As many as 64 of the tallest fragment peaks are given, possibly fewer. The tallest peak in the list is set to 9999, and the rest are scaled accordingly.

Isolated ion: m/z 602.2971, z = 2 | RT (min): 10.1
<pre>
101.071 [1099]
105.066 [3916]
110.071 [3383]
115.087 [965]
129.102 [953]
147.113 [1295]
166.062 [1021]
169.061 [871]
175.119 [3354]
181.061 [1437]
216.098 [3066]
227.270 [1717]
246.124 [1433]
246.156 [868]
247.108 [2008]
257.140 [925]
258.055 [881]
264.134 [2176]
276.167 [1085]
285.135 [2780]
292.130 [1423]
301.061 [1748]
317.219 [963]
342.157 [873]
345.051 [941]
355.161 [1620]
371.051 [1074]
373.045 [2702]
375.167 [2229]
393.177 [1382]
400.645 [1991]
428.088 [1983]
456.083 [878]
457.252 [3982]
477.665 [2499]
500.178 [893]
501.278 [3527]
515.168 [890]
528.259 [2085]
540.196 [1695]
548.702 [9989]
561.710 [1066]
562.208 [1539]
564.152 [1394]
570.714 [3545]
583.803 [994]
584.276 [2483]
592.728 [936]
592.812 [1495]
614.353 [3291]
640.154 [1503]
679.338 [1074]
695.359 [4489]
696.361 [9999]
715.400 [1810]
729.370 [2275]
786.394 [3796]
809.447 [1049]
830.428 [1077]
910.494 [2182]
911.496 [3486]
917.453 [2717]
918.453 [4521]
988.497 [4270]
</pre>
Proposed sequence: SQGTDTPEQLK
Conf.: strong, 85%
Other candidates: none found
Modifications: none | Formula: C49H82N14O21 | Intensity explained: 12% | Backbone bonds with an ion: 5 of 10 | Termini: one end was not made by the enzyme | Order not fixed by the main ion series: S1-Q2, G3-T4, P7-L10
Fragment matches: 988.50 = y9, 614.35 = y5, 216.10 = b2, 715.40 = y6, 147.11 = y1, 101.07 = imm(Q), 830.43 = y7, 129.10 = y1-H2O

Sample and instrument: Proteins were subjected to digestion with trypsin. Precursors were fragmented using HCD.